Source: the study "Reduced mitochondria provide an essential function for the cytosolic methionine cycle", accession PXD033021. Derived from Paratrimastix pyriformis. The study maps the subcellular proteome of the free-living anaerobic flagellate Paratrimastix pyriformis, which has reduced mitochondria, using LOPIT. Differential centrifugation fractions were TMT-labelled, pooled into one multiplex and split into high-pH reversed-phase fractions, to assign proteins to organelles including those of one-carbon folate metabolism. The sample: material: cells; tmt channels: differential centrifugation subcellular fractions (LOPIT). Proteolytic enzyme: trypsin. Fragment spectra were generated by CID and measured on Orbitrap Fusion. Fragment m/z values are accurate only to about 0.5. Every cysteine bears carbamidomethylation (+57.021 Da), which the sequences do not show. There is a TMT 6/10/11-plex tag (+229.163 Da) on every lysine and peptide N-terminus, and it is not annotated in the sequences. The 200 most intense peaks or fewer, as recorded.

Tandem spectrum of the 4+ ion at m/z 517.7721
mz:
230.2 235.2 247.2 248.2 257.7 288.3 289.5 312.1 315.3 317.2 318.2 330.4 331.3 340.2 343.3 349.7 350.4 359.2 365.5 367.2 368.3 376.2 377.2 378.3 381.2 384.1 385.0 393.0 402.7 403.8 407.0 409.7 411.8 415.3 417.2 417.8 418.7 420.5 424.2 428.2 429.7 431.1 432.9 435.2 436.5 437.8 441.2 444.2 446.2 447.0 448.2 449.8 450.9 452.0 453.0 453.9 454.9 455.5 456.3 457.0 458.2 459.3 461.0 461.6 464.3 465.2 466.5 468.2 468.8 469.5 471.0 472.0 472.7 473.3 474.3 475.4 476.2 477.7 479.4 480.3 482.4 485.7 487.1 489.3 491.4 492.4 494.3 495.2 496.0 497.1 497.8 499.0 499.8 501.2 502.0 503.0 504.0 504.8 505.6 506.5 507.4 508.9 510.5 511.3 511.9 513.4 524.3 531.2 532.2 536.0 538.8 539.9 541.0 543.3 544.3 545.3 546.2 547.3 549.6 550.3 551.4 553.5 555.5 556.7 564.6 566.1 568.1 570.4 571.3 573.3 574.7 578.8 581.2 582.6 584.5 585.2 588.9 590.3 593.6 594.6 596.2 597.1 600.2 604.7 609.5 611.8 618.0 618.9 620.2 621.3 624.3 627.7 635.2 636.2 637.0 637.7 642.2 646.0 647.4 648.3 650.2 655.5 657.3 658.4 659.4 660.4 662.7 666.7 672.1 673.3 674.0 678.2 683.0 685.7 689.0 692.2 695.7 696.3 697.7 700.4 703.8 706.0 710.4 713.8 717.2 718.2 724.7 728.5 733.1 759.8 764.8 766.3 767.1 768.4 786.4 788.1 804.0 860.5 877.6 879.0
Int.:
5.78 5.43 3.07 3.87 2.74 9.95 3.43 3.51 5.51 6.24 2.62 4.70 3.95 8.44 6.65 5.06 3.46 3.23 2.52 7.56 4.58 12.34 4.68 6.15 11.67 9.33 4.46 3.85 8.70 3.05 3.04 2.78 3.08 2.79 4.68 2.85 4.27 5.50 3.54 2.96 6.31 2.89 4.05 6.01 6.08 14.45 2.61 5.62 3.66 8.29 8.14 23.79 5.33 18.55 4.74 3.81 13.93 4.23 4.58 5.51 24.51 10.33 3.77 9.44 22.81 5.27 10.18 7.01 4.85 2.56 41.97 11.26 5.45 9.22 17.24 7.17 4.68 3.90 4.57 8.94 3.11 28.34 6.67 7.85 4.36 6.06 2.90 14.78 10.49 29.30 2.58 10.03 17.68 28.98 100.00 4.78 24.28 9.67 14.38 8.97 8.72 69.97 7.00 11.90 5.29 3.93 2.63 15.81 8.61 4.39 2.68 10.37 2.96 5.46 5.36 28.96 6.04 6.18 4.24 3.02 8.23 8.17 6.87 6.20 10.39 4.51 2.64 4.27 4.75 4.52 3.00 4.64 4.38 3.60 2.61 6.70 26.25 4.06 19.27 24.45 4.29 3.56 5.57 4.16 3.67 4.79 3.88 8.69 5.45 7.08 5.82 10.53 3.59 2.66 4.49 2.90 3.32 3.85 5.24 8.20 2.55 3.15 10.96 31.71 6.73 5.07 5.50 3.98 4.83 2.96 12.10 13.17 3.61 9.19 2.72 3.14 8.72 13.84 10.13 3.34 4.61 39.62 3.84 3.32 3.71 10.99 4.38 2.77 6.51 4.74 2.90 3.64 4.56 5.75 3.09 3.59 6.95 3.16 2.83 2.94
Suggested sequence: LMALPHDVM(ox)HFNELR - 99%
Molecular formula: C89[13C]4H147N24[15N]O24S2
Theoretical neutral mass: 2067.0597 Da
Precursor mass error: -0.2 ppm
Intensity explained: 20%
Backbone bonds with an ion: 8 of 14
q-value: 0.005
Protein match: E3 ubiquitin-protein ligase HERC2 (PAPYR_6903, A0ABQ8UH86)
Residues: 1252-1266
Order not fixed by the main ion series: D7-H10, F11-E13, L14-R15
Peak identities: 508.9: y12³⁺, 471.0: y11³⁺, 706.0: y11²⁺, 658.4: b4, 545.3: b3, 588.9: y9²⁺, 474.3: b2, 531.2: y4 or y8²⁺, 678.2: y5, 657.3: y10²⁺, 288.3: y2, 475.4: b2 13C, 659.4: b4 13C, 343.3: b1, 546.2: b3 13C